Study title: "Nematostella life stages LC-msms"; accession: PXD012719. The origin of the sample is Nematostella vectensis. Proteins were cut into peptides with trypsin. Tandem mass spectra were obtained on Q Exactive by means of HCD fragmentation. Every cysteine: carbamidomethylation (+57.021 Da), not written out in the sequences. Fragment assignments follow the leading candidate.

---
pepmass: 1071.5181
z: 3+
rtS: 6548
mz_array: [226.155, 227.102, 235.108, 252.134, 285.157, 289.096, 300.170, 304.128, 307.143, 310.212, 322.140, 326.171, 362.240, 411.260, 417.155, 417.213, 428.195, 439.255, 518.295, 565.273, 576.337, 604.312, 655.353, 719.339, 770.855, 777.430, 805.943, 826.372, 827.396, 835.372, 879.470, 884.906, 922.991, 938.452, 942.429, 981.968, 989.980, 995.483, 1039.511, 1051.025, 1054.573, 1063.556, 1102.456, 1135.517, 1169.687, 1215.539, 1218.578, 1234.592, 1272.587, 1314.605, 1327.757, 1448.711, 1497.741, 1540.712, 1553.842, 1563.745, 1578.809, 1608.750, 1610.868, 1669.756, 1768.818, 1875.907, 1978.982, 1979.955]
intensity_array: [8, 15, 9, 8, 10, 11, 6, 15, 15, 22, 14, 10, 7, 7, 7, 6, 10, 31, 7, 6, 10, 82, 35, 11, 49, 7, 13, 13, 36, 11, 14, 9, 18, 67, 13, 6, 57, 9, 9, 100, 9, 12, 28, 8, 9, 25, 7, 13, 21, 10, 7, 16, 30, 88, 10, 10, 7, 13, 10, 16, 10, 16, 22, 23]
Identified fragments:
227.102 int. EP
235.108 b2
285.157 int. NGL
289.096 int. CQ
304.128 b3-H2O
310.212 int. LVP
322.140 b3
326.171 int. VEP
417.155 int. CQQ
417.213 b4-H2O
439.255 int. PIVE
518.295 y4
655.353 y5
770.855 y13(2+)
826.372 y14-H2O(2+)
827.396 y7
835.372 y14(2+)
884.906 y15(2+)
942.429 y8
989.980 y17(2+)
1039.511 y18(2+)
1102.456 y9
1135.517 b10
1215.539 y10
1234.592 b11
1314.605 y11
1540.712 y13
1669.756 y14
1768.818 y15
1978.982 y17
1979.955 b18-H2O
Suggested sequence: YASICQQNGLVPIVEPEVLCDGDHTLER (confidence 0.99)
Molecular formula: C137H218N38O47S2
Monoisotopic mass: 3211.5278 Da
Error: +1.5 ppm
From protein: Fructose-bisphosphate aldolase (NEMVEDRAFT_v1g244812, A7SF13)
Location: 172-199
Neutral mass: 3211.532 Da